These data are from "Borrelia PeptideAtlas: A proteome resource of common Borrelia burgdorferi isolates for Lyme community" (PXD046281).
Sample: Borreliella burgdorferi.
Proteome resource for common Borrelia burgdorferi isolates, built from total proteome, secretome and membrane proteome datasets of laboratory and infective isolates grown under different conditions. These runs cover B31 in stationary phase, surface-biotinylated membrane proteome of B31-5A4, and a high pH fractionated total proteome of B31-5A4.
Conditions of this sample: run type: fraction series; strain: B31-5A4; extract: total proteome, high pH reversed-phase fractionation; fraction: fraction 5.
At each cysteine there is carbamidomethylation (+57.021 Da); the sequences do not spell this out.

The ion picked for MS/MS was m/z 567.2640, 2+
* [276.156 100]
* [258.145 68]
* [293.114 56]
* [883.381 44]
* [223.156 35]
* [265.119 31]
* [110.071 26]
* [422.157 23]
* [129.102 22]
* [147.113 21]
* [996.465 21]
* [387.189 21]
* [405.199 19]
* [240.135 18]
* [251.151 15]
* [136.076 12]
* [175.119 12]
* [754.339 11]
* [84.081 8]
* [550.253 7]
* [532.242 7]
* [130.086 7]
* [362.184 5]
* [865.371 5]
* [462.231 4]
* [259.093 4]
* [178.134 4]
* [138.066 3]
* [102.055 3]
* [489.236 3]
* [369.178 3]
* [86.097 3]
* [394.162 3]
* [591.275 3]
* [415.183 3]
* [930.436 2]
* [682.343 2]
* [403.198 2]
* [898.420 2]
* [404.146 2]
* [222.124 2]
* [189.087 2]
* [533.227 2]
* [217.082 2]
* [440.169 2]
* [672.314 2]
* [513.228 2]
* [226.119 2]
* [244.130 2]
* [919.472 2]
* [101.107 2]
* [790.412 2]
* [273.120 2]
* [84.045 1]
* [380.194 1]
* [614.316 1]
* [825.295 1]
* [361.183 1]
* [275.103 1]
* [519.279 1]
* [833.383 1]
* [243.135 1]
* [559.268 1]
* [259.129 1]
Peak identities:
ion	m/z
y1	175.119
y3	361.183
y4	462.231
y5	591.275
y6	754.339
y7	883.381
y8	996.465
b2	251.151
b3	380.194
y2-NH3	273.120
y7-H2O	865.371
b3-H2O	362.184
a2	223.156
internal YET	394.162
internal EYE-H2O	404.146
internal EYE	422.157
imm(E-H2O)	84.045
imm(L/I)	86.097
imm(E)	102.055
imm(H)	110.071
imm(Y)	136.076
Ranked matches:
1. HIEYETAN[Deamidated]R (near certain)
Mods: deamidation on N8 | Error: -1.3 ppm | Matched intensity: 34% | Stretches of unproven order: A7-N8